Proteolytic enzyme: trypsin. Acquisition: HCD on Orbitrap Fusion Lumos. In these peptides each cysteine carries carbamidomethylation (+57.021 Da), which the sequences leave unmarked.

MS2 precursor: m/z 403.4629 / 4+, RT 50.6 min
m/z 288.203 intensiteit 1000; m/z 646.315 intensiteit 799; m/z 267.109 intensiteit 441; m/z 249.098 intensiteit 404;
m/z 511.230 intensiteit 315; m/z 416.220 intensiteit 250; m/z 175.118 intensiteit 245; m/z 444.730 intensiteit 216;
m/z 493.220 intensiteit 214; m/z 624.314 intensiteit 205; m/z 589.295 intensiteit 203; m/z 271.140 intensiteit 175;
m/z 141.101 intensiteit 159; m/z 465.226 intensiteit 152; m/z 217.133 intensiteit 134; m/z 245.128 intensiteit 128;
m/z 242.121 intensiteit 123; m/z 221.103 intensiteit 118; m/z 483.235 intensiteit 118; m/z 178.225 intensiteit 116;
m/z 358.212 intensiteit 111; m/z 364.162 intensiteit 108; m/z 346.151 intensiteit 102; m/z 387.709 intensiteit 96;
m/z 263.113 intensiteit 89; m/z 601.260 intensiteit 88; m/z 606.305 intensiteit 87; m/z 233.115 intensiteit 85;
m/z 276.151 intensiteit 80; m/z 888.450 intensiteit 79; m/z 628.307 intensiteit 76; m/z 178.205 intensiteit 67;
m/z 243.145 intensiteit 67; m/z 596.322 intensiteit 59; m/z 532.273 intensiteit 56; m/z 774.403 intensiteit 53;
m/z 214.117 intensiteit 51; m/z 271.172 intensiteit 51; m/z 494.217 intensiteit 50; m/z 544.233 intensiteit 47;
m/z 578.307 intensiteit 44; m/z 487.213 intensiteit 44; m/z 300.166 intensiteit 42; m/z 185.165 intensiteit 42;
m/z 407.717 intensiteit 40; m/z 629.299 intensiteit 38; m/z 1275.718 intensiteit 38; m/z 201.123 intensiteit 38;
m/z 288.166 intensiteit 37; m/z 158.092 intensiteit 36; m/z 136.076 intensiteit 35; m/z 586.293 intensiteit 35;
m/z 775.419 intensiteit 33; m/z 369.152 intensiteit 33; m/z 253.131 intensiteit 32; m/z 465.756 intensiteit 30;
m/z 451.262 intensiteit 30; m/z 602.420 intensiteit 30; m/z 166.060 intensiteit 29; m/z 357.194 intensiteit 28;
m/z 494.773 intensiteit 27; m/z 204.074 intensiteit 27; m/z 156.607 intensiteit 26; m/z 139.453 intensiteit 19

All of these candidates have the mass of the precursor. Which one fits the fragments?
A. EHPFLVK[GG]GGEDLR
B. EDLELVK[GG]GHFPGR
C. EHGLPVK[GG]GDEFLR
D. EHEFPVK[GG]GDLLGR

A, peptide EHPFLVK[GG]GGEDLR. Matches among the b and y ions: 11 for A, 1 for B, 3 for C and 2 for D.

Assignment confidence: confident
Peak labels:
158.092: y1-NH3
175.118: y1
217.133: int PF-CO
245.128: int PF
249.098: b2-H2O
267.109: b2
288.203: y2
300.166: int K[GG]G
346.151: b3-H2O
358.212: int PFL
364.162: b3
444.730: y7^2
483.235: a4
493.220: b4-H2O
511.230: b4
532.273: y4
589.295: y5
596.322: a5
606.305: b5-H2O
624.314: b5
628.307: y6-H2O
646.315: y6
888.450: y7